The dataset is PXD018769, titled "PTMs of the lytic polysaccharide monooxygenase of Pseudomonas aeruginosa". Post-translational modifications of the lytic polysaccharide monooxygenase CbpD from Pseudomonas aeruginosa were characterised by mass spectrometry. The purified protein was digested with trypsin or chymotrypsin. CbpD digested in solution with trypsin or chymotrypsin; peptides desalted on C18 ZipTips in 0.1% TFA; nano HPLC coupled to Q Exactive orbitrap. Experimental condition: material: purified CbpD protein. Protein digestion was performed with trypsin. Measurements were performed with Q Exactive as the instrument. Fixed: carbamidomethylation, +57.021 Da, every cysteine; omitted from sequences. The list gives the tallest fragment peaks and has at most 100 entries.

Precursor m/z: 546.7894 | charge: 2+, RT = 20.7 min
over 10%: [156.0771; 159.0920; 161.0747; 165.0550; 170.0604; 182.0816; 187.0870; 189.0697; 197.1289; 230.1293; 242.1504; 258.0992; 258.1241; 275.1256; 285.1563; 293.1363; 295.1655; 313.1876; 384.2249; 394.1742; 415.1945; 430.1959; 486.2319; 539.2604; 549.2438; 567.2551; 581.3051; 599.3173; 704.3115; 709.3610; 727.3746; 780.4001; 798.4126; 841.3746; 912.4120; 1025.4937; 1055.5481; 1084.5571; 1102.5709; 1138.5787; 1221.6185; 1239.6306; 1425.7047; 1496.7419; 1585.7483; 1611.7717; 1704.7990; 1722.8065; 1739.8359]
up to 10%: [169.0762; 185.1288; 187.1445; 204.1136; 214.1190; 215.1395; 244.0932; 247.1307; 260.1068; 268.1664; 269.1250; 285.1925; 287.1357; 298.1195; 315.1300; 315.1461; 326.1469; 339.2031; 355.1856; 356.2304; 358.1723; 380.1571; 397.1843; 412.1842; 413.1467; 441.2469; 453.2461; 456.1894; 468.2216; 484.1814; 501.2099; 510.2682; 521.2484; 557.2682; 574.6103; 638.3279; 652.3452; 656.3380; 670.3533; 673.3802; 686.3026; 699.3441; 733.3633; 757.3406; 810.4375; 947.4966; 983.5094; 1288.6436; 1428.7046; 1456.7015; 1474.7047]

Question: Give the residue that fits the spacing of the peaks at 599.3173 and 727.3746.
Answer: The gap equals 128.0573 and corresponds to glutamine (Q), which has a residue mass of 128.0586.

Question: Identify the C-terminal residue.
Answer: The residue is tyrosine (Y).

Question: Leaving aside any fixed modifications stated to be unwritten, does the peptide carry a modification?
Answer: None to report.

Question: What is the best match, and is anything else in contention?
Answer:
#1 AAVAAGGTQALY | 99%

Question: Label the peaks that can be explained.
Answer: y1 at 182.0816 | b10 at 798.4126 | b3 at 242.1504 | b4 at 313.1876 | b9 at 727.3746 | b8-H2O at 581.3051 | b5 at 384.2249 | y2 at 295.1655 | b8 at 599.3173 | a5 at 356.2304 | a4 at 285.1925 | b6 at 441.2469

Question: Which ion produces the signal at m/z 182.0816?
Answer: m/z 182.0816 is y1: the last residue (Y), charge 1+.

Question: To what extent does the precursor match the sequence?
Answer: The m/z should be 546.7878 in theory, so the error is +2.9 ppm.